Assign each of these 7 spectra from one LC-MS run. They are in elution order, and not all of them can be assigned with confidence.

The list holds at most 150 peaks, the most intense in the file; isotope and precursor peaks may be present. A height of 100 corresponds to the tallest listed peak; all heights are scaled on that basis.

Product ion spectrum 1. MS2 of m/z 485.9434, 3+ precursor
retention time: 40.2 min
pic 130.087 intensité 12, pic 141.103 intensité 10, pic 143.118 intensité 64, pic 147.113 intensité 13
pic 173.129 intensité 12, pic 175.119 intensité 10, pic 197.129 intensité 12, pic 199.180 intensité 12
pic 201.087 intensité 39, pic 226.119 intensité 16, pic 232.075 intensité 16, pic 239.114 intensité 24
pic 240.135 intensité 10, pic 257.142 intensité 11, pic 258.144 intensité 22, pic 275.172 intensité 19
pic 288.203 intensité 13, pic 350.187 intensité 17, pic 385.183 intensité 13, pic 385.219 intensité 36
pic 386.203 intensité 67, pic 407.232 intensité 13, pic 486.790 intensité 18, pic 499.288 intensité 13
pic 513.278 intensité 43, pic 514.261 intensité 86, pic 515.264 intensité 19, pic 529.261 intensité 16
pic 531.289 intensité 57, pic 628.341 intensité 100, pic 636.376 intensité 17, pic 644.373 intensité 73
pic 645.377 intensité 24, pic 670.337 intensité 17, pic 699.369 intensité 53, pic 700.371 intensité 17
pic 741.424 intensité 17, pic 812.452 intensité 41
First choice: [+57.0215]-LKAEAELLQQQK
Certainty: moderate
Measured neutral mass: 1454.808 Da
Peak annotations: y1-17 130.087; b2-18^2 141.103; a1 143.118; y1 147.113; internal AE 201.087; y2-17 258.144; y2 275.172; b6^2 350.187; internal QQQ 385.183; y3-18 385.219; y3-17 386.203; b4 499.288; y4-18 513.278; y4-17 514.261; y4-17 M+1 515.264; y4 531.289; y5 644.373; y5 M+1 645.377; b6 699.369; b6 M+1 700.371; b7 812.452

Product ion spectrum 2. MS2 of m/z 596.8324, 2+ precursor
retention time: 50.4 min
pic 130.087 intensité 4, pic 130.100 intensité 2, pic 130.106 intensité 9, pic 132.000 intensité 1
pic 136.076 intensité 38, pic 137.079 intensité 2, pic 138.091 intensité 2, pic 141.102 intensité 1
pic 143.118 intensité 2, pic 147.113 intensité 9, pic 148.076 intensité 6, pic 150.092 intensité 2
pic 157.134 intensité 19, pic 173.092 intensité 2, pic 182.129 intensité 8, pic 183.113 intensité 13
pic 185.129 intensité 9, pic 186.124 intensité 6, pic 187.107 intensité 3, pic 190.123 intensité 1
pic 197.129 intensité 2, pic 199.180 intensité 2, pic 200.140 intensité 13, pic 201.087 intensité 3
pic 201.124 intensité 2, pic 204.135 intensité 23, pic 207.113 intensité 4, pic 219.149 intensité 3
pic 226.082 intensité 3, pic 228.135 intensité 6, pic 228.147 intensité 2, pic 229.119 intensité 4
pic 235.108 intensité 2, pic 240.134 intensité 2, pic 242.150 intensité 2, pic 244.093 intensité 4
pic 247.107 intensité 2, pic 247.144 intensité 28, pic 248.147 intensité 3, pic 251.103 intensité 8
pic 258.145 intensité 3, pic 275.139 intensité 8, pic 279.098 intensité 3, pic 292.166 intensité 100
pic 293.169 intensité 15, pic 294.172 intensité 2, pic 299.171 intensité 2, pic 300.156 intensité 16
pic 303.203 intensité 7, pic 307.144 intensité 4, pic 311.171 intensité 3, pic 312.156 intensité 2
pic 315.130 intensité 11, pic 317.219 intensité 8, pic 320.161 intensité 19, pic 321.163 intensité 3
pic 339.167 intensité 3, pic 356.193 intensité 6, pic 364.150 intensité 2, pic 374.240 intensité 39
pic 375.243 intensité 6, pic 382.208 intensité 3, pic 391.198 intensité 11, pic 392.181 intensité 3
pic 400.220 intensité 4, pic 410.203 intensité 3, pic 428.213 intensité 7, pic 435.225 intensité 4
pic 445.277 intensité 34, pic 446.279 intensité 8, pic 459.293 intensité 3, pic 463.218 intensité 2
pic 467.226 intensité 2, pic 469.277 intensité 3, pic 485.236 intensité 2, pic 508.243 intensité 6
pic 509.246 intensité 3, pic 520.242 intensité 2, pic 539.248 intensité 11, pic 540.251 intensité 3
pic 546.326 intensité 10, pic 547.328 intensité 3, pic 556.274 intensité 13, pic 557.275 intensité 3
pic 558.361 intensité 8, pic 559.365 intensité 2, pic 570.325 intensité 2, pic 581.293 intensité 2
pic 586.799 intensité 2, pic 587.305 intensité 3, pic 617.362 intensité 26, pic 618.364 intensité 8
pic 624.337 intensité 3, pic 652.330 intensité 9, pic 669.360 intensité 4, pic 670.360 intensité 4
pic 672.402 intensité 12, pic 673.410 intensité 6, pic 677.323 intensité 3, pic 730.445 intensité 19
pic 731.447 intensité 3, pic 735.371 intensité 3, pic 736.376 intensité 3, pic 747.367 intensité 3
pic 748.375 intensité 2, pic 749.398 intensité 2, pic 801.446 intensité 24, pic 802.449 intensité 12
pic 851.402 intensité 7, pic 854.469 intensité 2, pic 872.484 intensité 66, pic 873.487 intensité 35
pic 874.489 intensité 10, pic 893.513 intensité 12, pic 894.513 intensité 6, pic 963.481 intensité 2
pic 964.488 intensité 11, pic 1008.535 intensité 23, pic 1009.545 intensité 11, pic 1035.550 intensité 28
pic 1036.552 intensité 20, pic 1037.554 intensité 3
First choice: ALDYIASK[+27.9949]GVK
Certainty: moderate
Other contenders: ALDYIASK[+27.9949]VGK (very weak)
Measured neutral mass: 1191.650 Da
Peak annotations, taking the likeliest candidate: y1-17 130.087; imm(Y) 136.076; imm(Y) M+1 137.079; y1 147.113; a2 157.134; b2 185.129; b3 300.156; y3 303.203; internal LDY 392.181; internal SK[+27.9949]GV 400.220; a4 435.225; y4 459.293; b4 463.218; y5 546.326; y5 M+1 547.328; y6 617.362; y6 M+1 618.364; y7 730.445; y7 M+1 731.447; y8 893.513; y8 M+1 894.513; y9 1008.535; y9 M+1 1009.545

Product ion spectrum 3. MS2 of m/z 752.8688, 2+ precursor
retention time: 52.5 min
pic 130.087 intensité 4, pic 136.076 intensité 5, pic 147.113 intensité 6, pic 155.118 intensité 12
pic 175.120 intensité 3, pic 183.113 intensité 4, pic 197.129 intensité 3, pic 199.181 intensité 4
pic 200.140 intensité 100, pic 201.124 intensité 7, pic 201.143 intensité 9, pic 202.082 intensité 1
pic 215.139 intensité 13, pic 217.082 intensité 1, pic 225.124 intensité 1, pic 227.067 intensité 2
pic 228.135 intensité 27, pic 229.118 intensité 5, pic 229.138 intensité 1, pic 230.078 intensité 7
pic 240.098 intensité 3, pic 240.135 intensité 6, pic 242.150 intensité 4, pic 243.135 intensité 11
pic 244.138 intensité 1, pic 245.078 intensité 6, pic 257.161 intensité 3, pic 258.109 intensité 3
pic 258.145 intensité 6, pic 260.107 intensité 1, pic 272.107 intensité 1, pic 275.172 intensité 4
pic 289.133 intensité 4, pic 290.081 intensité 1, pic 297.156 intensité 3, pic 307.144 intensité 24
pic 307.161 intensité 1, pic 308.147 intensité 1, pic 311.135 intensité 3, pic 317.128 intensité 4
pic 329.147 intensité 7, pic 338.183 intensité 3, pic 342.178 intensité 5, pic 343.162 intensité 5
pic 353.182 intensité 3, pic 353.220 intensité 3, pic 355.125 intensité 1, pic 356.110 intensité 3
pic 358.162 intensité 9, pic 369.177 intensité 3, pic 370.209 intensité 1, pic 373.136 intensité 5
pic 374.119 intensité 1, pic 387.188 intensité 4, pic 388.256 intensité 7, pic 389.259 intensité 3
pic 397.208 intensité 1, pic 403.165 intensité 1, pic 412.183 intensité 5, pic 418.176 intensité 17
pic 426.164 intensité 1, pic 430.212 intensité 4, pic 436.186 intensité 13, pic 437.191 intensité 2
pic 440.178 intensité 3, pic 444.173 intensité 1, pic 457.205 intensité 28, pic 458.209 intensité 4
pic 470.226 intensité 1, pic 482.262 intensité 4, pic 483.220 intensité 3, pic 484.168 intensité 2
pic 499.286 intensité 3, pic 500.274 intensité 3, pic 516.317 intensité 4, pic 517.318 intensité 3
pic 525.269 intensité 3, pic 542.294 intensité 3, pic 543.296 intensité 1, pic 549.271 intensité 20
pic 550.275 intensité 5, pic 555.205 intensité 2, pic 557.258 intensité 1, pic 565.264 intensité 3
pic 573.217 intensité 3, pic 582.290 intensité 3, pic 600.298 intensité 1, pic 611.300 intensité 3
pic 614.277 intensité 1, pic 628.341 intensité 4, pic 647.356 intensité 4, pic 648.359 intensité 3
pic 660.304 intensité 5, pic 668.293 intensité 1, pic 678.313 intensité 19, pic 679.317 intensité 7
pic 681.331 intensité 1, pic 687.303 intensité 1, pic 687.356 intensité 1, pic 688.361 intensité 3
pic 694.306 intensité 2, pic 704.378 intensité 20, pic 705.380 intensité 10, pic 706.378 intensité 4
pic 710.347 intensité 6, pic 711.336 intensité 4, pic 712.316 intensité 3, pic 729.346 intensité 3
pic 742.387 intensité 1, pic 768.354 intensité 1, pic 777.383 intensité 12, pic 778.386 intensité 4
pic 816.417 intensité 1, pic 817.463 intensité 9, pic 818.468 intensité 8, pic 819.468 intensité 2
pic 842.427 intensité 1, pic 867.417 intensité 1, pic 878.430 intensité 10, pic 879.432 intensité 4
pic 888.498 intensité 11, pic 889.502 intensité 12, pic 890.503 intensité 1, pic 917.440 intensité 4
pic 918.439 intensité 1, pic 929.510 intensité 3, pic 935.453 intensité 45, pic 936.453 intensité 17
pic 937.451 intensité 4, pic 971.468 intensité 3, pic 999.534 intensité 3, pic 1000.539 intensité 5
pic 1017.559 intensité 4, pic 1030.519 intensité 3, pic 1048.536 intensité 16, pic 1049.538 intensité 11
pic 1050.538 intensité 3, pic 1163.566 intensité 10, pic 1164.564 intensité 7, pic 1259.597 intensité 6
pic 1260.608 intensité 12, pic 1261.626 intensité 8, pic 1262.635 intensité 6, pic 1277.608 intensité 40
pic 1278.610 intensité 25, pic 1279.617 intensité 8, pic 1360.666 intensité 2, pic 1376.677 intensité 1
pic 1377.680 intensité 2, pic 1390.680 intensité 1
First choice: [+57.0215]-AVNDLGTVEIEC[+57.0215]K
Certainty: moderate
Measured neutral mass: 1503.723 Da
Peak annotations: y1-17 130.087; y1 147.113; internal TV-18 183.113; a2 200.140; internal TV 201.124; a2 M+1 201.143; internal ND-28 202.082; internal EI-28 215.139; internal EI-18 225.124; b2 228.135; internal DL 229.118; b2 M+1 229.138; internal ND 230.078; internal GTV-18 240.135; internal EI 243.135; internal EI M+1 244.138; internal GTV 258.145; y2-18 289.133; internal EC[+57.0215] 290.081; y2 307.144; y2 M+1 308.147; internal VND 329.147; b3 342.178; internal NDL 343.162; internal DLGT 387.188; internal IEC[+57.0215] 403.165; y3-18 418.176; y3 436.186; y3 M+1 437.191; b4-17 440.178; b4 457.205; b4 M+1 458.209; y4 549.271; y4 M+1 550.275; y10^2 582.290; y5-18 660.304; y5 678.313; y5 M+1 679.317; b7-18 710.347; b7-17 711.336; y6 777.383; y6 M+1 778.386; y7 878.430; y7 M+1 879.432; y8-18 917.440; y8-18 M+1 918.439; y8 935.453; y8 M+1 936.453; y8 M+2 937.451; y9-18 1030.519; y9 1048.536; y9 M+1 1049.538; y9 M+2 1050.538; y10 1163.566; y10 M+1 1164.564; y11-18 1259.597; y11 1277.608; y11 M+1 1278.610; y11 M+2 1279.617; y12 1376.677; y12 M+1 1377.680

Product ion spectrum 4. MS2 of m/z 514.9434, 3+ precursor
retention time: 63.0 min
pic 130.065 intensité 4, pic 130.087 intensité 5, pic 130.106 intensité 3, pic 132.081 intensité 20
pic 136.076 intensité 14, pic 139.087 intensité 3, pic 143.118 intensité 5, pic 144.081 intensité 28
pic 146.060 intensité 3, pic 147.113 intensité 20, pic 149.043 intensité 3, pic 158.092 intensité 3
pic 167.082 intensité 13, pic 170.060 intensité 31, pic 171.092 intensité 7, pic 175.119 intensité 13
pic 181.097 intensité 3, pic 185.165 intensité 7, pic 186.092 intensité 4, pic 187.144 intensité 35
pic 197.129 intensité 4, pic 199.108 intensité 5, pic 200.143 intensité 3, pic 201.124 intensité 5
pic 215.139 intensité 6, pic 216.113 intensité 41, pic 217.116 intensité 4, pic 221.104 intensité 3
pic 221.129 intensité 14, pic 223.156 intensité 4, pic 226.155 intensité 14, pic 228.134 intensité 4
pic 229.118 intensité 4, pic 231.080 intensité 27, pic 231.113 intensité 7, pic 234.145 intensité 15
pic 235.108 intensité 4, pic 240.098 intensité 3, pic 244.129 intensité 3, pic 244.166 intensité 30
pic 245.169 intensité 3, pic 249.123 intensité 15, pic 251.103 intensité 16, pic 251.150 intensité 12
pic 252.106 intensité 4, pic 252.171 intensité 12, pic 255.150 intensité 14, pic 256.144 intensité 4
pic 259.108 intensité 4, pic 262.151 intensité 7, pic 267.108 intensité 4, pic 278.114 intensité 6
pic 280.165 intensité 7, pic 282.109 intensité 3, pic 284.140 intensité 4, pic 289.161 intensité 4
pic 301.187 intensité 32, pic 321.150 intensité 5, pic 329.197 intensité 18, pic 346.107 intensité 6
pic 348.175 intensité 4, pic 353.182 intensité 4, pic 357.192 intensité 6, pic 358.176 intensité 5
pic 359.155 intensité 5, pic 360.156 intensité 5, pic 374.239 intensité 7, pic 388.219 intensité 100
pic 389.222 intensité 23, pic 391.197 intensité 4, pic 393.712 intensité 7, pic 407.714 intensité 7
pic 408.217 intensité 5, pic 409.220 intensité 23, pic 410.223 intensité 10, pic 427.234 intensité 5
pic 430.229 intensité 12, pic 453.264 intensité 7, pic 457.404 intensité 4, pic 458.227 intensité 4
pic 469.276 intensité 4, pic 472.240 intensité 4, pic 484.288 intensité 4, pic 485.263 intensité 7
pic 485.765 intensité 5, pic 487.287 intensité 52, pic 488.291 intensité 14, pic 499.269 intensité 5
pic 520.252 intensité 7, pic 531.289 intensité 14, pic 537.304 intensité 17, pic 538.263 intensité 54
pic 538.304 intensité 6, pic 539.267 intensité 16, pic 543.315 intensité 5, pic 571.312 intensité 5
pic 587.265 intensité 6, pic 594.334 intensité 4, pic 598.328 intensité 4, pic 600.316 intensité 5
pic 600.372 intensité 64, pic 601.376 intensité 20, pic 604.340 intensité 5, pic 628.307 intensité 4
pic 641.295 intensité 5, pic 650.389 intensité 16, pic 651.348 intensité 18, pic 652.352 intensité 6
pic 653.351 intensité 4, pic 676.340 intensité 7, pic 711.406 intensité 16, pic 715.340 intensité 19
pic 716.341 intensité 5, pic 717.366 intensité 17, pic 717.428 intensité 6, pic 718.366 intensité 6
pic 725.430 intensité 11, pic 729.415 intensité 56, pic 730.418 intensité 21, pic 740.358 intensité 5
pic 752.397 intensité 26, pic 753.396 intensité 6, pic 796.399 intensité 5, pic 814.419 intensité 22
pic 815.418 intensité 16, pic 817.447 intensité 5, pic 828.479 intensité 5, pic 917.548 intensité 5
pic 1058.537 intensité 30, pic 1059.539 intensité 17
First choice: [+57.0215]-WLKDDVELVSGPK
Certainty: moderate
Measured neutral mass: 1541.808 Da
Peak annotations: y1-17 130.087; y1 147.113; internal VE-28 201.124; a1 216.113; a1 M+1 217.116; y2-18 226.155; internal VE 229.118; b3-18^2 234.145; internal KD 244.129; y2 244.166; y2 M+1 245.169; y3 301.187; a2 329.197; b2 357.192; b5^2 358.176; internal KDD 359.155; y4 388.219; y4 M+1 389.222; internal KDDV 458.227; y5-18 469.276; internal LKDD 472.240; y5 487.287; y5 M+1 488.291; b4 600.316; y6 600.372; y6 M+1 601.376; y7-18 711.406; b5 715.340; b5 M+1 716.341; y7 729.415; y7 M+1 730.418; b6-18 796.399; y8 828.479; y10 1058.537; y10 M+1 1059.539

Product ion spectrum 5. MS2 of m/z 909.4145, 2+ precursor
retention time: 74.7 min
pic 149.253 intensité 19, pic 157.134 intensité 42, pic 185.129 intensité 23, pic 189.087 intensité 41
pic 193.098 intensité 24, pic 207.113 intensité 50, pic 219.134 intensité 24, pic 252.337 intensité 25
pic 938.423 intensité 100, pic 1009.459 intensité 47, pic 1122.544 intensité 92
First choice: AISDELDH[+57.0215]ALNDM[+15.9949]TSI
Certainty: very weak
Other contenders: AISDE[+57.0215]LDHALNDM[+15.9949]TSI (very weak)
Measured neutral mass: 1816.814 Da
Peak annotations, taking the likeliest candidate: a2 157.134; b2 185.129; internal TS 189.087; y2 219.134; b8 938.423; b9 1009.459; b10 1122.544

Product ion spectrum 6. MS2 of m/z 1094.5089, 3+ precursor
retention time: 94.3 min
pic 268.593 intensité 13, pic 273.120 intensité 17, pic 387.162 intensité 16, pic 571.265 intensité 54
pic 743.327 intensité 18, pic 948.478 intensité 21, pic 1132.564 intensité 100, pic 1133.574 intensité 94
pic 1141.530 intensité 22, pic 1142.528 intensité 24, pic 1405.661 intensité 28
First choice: [+57.0215]-SQNINEGQNVLFSC[+57.0215]EVSGEPSPEIEWFK
Certainty: very weak
Measured neutral mass: 3280.505 Da
Peak annotations: b2 273.120; b3 387.162; b6 743.327; y7 948.478; y9 1132.564; y9 M+1 1133.574; b10 1141.530; b10 M+1 1142.528; y12 1405.661

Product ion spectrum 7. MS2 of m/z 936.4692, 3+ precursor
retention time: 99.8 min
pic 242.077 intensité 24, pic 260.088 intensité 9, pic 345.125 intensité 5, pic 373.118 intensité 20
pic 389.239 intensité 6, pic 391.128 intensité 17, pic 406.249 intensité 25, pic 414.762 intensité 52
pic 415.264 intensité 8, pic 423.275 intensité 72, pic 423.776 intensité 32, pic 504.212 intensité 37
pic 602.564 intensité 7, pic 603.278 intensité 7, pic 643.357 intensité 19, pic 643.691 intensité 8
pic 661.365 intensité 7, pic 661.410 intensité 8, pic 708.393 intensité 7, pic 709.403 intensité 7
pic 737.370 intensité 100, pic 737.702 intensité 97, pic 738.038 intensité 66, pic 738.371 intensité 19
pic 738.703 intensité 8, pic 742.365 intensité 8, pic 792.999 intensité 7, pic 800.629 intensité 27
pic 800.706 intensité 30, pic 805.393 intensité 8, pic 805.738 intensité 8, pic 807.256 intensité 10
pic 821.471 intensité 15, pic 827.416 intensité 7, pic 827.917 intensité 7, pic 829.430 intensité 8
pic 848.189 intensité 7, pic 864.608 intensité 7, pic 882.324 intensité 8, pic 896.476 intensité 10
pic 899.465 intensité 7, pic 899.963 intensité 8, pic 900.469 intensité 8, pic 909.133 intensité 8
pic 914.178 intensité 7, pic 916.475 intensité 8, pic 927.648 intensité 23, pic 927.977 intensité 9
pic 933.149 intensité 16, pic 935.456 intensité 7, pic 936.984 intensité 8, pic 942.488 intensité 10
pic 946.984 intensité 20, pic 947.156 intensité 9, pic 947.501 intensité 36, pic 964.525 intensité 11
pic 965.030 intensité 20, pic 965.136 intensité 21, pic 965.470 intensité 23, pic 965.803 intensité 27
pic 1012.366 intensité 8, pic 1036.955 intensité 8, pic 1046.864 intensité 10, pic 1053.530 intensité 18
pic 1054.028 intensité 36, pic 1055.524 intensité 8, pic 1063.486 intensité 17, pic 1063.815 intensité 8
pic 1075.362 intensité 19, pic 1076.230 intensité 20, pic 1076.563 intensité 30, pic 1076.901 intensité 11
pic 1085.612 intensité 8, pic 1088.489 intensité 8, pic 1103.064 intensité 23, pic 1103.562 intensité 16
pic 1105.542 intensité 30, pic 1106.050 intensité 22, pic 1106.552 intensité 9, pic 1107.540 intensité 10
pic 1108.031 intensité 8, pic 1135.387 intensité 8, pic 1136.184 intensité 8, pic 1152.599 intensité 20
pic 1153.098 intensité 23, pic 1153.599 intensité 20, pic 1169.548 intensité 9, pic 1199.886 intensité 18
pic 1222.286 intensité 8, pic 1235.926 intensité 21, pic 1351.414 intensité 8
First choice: [+57.0215]-DSMIVVWERPASDGGSEILGYVLEK
Certainty: very weak
Other contenders: D[+57.0215]SMIVVWERPASDGGSEILGYVLEK (very weak)
Measured neutral mass: 2806.386 Da
Peak annotations, taking the likeliest candidate: b2-18 242.077; b2 260.088; b3-18 373.118; y3 389.239; b3 391.128; b4 504.212; b5 603.278; y6 708.393; y7 821.471; y19^2 1053.530; y19^2 M+1 1054.028; y20^2 1103.064; y20^2 M+1 1103.562; y21^2 1152.599; y21^2 M+1 1153.098; y21^2 M+2 1153.599

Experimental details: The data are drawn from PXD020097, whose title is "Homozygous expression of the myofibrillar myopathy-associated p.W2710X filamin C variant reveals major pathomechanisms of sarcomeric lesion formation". The biological material was derived from Mus musculus. Conditions of this sample: material: soleus muscle fiber sarcoplasm, laser-microdissected; extract: tryptic digest. Proteolysis was carried out with trypsin. Acquired on Q Exactive.